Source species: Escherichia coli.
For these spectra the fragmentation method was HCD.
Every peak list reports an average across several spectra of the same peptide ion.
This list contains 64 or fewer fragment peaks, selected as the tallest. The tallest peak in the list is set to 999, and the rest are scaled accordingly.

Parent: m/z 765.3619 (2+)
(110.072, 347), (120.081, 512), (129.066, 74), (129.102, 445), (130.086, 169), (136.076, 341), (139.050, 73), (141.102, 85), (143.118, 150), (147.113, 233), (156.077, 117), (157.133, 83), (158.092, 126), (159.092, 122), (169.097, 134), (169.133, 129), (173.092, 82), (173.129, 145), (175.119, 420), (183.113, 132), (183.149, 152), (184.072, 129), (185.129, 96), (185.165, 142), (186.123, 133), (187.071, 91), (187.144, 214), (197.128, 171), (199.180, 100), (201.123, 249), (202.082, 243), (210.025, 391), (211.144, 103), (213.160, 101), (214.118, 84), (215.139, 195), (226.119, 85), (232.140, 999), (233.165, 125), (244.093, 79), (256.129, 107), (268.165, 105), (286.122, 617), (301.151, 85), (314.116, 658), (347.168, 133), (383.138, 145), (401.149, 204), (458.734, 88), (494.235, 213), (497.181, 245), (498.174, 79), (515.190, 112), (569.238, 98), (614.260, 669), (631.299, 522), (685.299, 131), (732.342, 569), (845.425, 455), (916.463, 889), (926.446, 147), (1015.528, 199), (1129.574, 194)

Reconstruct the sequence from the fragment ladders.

From precursor m/z 765.3619 and charge 2+, the neutral mass comes to 1528.709 Da.

y ladder, starting at 19.018 for water plus a proton, read from the C-terminus:
y1 175.119: +156.101 = R
y2 232.140: +57.021 = G
y3 347.168: +115.028 = D
y4 494.235: +147.067 = F
y5 631.299: +137.064 = H
y6 732.342: +101.043 = T
y7 845.425: +113.083 = L/I
y8 916.463: +71.038 = A
y9 1015.528: +99.065 = V
y10 1129.574: +114.046 = N
Remainder from the last y ion to MH+: 400.14 = a gap that this step does not resolve

The b ladder begins at 1.007 (a proton) and is read from the N-terminus:
b ion 314.116: +313.109 = a gap that this step does not resolve
b ion 401.149: +87.033 = S
b ion 515.190: +114.041 = N
b ion 614.260: +99.070 = V
b ion 685.299: +71.039 = A

From these steps alone: <gap 313.109>SNVALTHFDGR. Leu and Ile weigh the same, so both are written L.

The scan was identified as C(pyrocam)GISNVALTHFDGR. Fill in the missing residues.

C(pyrocam)GI weighs 313.110, for the gap of 313.109.
Whole peptide: calculated 1528.709 Da, measured 1528.709.

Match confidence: confident
Peaks accounted for: 232.140 is y2; 916.463 is y8; 614.260 is b6; 314.116 is b3; 286.122 is a3; 732.342 is y6; 631.299 is y5; 120.081 is imm F; 845.425 is y7; 175.119 is y1; 110.072 is imm H; 201.123 is int. IS; 497.181 is b5-H2O; 202.082 is int. SN; 187.144 is int. LT-CO; 494.235 is y4; 401.149 is b4; 1015.528 is y9; 215.139 is int. LT; 1129.574 is y10; 197.128 is int. LT-H2O; 173.129 is int. IS-CO; 383.138 is b4-H2O; 186.123 is int. NV-CO; 347.168 is y3; 183.113 is int. IS-H2O; 685.299 is b7; 184.072 is int. SN-H2O; 158.092 is y1-NH3; 515.190 is b5; 185.129 is int. AL; 458.734 is y8^2; 301.151 is int. SNV; 214.118 is int. NV; 157.133 is int. AL-CO